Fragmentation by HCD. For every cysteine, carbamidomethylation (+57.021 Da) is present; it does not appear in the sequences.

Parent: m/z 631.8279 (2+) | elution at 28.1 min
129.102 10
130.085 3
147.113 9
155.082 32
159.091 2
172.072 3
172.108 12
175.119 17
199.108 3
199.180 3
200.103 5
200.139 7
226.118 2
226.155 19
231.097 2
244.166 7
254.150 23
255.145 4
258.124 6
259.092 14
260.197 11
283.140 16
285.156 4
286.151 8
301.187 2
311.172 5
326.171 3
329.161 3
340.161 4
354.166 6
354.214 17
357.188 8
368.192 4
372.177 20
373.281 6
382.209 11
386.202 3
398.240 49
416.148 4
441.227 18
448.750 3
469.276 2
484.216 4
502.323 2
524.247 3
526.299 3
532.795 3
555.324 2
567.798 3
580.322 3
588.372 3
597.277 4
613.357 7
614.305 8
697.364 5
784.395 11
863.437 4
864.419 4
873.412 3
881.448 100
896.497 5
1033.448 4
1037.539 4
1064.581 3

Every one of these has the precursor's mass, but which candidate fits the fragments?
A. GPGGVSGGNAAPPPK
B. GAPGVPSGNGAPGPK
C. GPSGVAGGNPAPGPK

(B)

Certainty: 0.99
Explained peaks:
y1-H2O 129.102
y1-NH3 130.085
y1 147.113
int(PG) 155.082
int(GN) 172.072
b3 226.118
y2-H2O 226.155
y2 244.166
int(PGV) 254.150
a4 255.145
b4 283.140
y3 301.187
int(NGAP) 340.161
a5 354.214
b5 382.209
y4 398.240
y10(2+) 441.227
y5 469.276
int(PSGNGA) 484.216
y6 526.299
y13(2+) 567.798
y8 697.364
y9 784.395
y10-H2O 863.437
y10-NH3 864.419
y10 881.448
y12 1037.539